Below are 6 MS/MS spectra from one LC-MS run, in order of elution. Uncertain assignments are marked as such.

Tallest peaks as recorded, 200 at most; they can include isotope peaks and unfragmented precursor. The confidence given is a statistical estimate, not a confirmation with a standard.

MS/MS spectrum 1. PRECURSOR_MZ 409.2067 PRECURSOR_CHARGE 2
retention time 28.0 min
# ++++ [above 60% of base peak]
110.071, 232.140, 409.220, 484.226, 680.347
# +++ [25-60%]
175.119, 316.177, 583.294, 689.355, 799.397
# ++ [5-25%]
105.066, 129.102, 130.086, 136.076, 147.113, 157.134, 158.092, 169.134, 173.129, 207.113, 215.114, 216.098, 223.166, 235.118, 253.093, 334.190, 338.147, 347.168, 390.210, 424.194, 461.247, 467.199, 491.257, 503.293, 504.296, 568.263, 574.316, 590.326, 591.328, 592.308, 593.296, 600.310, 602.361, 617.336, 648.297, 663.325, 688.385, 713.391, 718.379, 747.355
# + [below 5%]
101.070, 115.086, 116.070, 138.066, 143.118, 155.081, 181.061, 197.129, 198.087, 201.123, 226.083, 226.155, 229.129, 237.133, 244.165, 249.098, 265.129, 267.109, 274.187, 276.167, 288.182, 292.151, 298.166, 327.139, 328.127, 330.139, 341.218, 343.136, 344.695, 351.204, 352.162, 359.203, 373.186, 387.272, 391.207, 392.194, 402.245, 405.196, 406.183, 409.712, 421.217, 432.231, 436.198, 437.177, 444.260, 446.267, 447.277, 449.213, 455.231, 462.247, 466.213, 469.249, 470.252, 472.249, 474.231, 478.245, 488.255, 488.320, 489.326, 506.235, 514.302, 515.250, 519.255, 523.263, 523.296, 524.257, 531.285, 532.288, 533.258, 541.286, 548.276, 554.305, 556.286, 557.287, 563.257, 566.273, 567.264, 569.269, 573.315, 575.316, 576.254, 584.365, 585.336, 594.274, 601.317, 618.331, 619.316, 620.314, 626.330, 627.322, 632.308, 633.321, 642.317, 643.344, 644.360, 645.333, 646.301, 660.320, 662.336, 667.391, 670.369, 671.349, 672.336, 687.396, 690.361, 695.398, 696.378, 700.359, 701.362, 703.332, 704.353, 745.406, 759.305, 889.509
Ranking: {"HPVHDGR": "confident, 99%"}
Backbone bonds with an ion: 6 of 6
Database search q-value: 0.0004
Matched peaks: y1 = 175.12, y2 = 232.14, y3 = 347.17, y4 = 484.23, y5 = 583.29, y5^2 = 292.15, y6 = 680.35, b2 = 235.12, b3 = 334.19, y1-17 = 158.09, y2-17 = 215.11, y3-17 = 330.14, y4-18 = 466.21, y4-17 = 467.20, y5-17 = 566.27, y6-18 = 662.34, y6-17 = 663.33, b3-18 = 316.18, b5-18 = 568.26, PV-28 internal = 169.13, PV internal = 197.13, VH internal = 237.13, HD internal = 253.09, VHD internal = 352.16, PVHD internal = 449.21, PVHDG internal = 506.24, imm H = 110.07, b5-18 M+1 = 569.27

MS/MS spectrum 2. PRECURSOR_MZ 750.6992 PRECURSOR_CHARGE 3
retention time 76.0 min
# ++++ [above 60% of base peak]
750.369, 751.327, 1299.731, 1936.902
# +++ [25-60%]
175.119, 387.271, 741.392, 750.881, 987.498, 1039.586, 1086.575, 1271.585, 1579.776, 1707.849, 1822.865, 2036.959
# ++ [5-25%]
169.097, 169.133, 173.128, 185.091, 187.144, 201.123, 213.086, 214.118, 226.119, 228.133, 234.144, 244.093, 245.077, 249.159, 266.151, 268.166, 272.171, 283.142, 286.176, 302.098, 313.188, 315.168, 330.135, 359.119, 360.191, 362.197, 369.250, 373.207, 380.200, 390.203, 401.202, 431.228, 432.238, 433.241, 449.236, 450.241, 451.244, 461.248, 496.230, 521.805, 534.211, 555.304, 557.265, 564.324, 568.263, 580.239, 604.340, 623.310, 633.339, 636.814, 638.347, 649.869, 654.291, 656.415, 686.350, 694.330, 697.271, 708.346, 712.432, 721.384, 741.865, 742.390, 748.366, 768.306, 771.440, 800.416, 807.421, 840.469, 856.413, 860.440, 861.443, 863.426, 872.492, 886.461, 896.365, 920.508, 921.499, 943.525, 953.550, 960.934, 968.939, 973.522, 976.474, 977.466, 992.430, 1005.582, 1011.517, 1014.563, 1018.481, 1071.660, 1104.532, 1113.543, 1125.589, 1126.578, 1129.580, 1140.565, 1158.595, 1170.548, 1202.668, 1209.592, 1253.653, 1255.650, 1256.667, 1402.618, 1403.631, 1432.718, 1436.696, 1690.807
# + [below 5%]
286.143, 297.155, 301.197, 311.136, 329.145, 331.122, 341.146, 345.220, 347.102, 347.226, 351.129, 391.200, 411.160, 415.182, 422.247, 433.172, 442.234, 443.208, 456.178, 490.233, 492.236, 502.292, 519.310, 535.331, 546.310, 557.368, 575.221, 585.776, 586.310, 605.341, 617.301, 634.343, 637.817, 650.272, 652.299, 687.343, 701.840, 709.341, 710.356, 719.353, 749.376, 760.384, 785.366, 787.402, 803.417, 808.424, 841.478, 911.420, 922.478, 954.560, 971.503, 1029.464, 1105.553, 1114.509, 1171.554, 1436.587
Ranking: {"GGVVDDQFC(cam)TESSRPLDVIR": "probable, 90%"}
Backbone bonds with an ion: 11 of 19
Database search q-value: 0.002
Matched peaks: y1 = 175.12, y3 = 387.27, y4 = 502.29, y6 = 712.43, y9^2 = 521.81, y12 = 1432.72, y13 = 1579.78, y14 = 1707.85, y15 = 1822.87, y17 = 2036.96, b3 = 214.12, b4 = 313.19, y11-17 = 1255.65, y12-17^2 = 708.35, y14-17 = 1690.81, y16-17^2 = 960.93, DDQ internal = 359.12

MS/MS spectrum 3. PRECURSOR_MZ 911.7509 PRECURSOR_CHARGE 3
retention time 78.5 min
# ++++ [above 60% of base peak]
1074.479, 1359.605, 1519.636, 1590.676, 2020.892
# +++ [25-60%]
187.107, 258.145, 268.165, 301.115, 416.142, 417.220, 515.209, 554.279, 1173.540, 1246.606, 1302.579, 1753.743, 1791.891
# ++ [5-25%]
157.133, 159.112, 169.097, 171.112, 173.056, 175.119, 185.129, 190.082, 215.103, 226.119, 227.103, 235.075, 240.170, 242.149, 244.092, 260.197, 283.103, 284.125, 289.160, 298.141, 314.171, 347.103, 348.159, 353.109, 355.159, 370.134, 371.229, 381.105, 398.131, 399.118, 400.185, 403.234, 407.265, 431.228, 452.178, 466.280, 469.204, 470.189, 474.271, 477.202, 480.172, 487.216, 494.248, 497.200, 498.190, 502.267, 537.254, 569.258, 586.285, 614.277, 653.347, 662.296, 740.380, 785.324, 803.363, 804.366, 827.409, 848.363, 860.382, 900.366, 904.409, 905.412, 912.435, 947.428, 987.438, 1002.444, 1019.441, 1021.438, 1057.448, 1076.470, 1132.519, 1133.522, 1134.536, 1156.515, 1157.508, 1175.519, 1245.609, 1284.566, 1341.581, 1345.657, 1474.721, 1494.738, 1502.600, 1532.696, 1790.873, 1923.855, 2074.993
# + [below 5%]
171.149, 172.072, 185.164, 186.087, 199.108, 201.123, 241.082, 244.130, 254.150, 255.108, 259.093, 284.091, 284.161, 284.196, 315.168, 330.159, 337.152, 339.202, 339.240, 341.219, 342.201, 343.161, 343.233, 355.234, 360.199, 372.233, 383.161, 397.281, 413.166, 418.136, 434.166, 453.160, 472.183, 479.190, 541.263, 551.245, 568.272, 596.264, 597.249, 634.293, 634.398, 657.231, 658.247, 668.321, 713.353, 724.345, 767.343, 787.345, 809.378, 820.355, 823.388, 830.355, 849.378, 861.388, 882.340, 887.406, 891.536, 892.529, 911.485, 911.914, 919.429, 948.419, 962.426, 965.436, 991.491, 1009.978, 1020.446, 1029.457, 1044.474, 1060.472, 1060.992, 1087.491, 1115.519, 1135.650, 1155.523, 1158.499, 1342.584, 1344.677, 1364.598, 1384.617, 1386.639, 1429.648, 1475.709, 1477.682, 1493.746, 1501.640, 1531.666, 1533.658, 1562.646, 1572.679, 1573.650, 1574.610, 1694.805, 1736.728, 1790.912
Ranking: {"N(deam)GQDVVVPGLYAC(cam)GEVSC(cam)SSVHGANR": "probable, 90%"}
Backbone bonds with an ion: 23 of 25
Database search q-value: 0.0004
Protein: succinate dehydrogenase (g.20517, A0A1B6EZ12)
Matched peaks: y1 = 175.12, y2 = 289.16, y3 = 360.20, y4 = 417.22, y5 = 554.28, y6 = 653.35, y7 = 740.38, y8 = 827.41, y9 = 987.44, y10 = 1074.48, y11 = 1173.54, y12 = 1302.58, y13 = 1359.61, y14 = 1519.64, y15 = 1590.68, y16 = 1753.74, y18 = 1923.86, y18^2 = 962.43, y19 = 2020.89, b2 = 173.06, b3 = 301.12, b4 = 416.14, b5 = 515.21, b6 = 614.28, y5-17 = 537.25, y10-17 = 1057.45, y11-18 = 1155.52, y11-17 = 1156.52, y12-18 = 1284.57, y14-17 = 1502.60, y15-17 = 1573.65, y19-17^2 = 1002.44, b3-18 = 283.10, b3-17 = 284.09, b4-18 = 398.13, b4-17 = 399.12, b5-18 = 497.20, b6-18 = 596.26, b6-17 = 597.25, a5 = 487.22, a6 = 586.29, VS-28 internal = 159.11, VS-18 internal = 169.10, GL internal = 171.11, GQ internal = 186.09, VS internal = 187.11, DV internal = 215.10, QD internal = 244.09, VPG internal = 254.15, PGL internal = 268.17, DVV internal = 314.17, QDV internal = 343.16, C(cam)GE internal = 347.10, GQDV internal = 400.19, AC(cam)GE internal = 418.14, PGLY internal = 431.23, PGLYA internal = 502.27, PGLYAC(cam) internal = 662.30

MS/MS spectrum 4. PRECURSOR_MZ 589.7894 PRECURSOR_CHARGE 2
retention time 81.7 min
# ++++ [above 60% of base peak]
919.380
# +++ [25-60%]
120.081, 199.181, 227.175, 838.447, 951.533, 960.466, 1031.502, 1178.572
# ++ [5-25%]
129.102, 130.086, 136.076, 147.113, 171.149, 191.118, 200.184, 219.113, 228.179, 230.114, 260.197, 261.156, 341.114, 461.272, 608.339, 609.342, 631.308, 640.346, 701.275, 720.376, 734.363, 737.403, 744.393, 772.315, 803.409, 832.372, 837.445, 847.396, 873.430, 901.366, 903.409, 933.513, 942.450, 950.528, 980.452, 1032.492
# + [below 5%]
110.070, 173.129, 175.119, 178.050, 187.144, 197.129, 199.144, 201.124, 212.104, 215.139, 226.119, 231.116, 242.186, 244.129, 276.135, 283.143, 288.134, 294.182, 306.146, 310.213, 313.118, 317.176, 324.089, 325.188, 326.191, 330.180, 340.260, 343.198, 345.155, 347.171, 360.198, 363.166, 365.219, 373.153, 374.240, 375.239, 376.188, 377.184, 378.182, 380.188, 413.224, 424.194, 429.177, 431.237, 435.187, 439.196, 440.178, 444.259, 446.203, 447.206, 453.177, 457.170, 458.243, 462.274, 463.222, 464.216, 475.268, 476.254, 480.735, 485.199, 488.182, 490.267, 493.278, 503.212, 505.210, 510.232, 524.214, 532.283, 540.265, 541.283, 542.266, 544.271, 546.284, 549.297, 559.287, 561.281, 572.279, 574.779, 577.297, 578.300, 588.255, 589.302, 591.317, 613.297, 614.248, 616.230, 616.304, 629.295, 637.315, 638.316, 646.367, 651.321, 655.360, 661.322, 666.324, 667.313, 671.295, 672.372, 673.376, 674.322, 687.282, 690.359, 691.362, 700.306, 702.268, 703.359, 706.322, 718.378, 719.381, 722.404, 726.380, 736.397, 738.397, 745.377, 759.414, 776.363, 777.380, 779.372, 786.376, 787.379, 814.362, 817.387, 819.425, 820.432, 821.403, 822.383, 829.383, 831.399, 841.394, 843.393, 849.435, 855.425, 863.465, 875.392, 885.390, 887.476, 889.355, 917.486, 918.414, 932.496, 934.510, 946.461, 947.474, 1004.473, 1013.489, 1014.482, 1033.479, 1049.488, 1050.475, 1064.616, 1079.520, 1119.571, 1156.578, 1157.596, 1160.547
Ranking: {"FASEISFDLK plus a sodium ion in place of a proton (+21.982 Da), site not determined": "probable, 90%"}
Protein: Uncharacterized protein (g.27274, A0A1B6FCZ9)
Matched peaks: y1 = 147.11, y2 = 260.20, y4 = 544.27, y5 = 631.31, y6 = 744.39, y7 = 873.43, y8 = 960.47, y8^2 = 480.74, y9 = 1031.50, b2 = 219.11, b3 = 306.15, b4 = 435.19, b8 = 919.38, y1-18 = 129.10, y1-17 = 130.09, y2-18 = 242.19, y5-18 = 613.30, y6-18 = 726.38, y7-18 = 855.43, y8-18 = 942.45, y9-18 = 1013.49, b3-18 = 288.13, b8-18 = 901.37, a2 = 191.12, prec = 1178.57, ISFD(na) internal = 485.20, imm F = 120.08

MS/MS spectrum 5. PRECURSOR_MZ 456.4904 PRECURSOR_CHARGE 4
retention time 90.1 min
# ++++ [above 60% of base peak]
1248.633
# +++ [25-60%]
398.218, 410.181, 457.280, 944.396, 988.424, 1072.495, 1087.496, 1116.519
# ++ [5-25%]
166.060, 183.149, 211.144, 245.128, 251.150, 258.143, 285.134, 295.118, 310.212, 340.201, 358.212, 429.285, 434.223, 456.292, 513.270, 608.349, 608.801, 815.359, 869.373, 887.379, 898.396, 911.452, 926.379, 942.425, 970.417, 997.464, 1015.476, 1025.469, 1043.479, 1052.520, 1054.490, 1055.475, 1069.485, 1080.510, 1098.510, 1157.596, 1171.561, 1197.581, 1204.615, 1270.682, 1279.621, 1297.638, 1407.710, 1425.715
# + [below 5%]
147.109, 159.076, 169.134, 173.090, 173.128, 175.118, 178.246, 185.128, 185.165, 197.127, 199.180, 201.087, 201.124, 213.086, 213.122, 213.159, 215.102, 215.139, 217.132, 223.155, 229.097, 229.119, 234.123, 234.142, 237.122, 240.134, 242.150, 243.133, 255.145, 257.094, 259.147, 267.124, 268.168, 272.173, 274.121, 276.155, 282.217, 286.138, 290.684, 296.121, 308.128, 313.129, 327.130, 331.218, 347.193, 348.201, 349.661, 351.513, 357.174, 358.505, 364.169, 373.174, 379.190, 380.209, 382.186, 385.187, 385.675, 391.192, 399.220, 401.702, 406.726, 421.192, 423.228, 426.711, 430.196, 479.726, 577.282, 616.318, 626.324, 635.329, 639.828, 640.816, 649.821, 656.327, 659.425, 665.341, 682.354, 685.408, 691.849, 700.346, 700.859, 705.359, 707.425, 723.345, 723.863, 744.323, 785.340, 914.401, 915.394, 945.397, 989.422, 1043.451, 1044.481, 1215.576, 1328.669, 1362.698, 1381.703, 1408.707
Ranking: none found

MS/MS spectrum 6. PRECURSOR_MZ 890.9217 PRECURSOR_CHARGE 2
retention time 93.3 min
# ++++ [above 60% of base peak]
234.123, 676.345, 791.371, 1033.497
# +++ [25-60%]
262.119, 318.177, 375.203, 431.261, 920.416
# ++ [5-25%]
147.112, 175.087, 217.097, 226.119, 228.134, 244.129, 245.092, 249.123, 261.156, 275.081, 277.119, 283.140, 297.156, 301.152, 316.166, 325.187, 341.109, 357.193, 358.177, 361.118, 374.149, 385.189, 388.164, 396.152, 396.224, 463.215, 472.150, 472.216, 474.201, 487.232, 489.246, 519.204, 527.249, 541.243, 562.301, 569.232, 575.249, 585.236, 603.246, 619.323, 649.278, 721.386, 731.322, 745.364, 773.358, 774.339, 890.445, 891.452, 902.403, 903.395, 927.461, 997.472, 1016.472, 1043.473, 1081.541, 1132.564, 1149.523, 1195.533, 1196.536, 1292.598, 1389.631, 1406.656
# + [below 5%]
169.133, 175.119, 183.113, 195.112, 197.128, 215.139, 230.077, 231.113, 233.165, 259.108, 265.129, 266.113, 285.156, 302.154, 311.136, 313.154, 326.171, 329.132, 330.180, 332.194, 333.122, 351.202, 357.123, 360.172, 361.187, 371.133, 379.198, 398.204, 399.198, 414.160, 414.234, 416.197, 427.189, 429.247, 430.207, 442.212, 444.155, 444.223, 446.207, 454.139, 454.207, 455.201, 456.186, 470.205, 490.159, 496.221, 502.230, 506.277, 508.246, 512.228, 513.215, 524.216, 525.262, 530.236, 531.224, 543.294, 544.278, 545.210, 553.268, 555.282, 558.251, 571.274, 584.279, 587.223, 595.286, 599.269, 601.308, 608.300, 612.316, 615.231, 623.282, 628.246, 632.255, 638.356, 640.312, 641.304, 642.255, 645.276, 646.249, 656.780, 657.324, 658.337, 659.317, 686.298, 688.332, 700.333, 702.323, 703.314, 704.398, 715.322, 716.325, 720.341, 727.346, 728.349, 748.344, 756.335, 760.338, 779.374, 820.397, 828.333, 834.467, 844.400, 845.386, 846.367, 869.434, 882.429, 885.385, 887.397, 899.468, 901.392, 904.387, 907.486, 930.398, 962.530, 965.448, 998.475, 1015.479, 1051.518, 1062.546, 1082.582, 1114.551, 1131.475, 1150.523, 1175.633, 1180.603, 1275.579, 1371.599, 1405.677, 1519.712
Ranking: {"NFLNC(cam)VIEN(deam)GGMLGNK": "confident, 99%"}
Backbone bonds with an ion: 14 of 15
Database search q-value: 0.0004
Matched peaks: y1 = 147.11, y2 = 261.16, y3 = 318.18, y4 = 431.26, y5 = 562.30, y6 = 619.32, y7 = 676.35, y8 = 791.37, y9 = 920.42, y10 = 1033.50, y11 = 1132.56, y12 = 1292.60, y14 = 1519.71, b2 = 262.12, b3 = 375.20, b4 = 489.25, b5 = 649.28, b6 = 748.34, y2-17 = 244.13, y3-17 = 301.15, y4-17 = 414.23, y7-17 = 659.32, y8-17 = 774.34, y9-18 = 902.40, y9-17 = 903.40, y10-18 = 1015.48, y10-17 = 1016.47, y10-18^2 = 508.25, y11-18 = 1114.55, y12-17 = 1275.58, b2-17 = 245.09, b3-18 = 357.19, b3-17 = 358.18, b4-17 = 472.22, b5-17 = 632.26, b6-17 = 731.32, b7-17 = 844.40, a2 = 234.12, LN internal = 228.13, N(deam)GG internal = 230.08, NC(cam) internal = 275.08, LGN internal = 285.16, GML internal = 302.15, N(deam)GGM internal = 361.12, NC(cam)V internal = 374.15, LNC(cam) internal = 388.16, MLGN internal = 416.20, LNC(cam)V internal = 487.23, C(cam)VIE internal = 502.23

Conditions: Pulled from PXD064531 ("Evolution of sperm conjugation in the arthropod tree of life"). Spermatostyles microdissected from seminal vesicles, sperm removed, solubilised in Laemmli buffer, separated by SDS-PAGE into 4 slices, in-gel trypsin digestion; nanoLC C18 90 min gradient on Orbitrap Fusion Lumos, data-dependent top-20 CID MS/MS. Conditions of this sample: organism: Cuerna striata; material: spermatostyles (pooled from several males); extract: SDS-PAGE gel slice, in-gel tryptic digest; fraction: gel slice 2. Peptides were produced with trypsin as the protease. MS used: Orbitrap Fusion Lumos.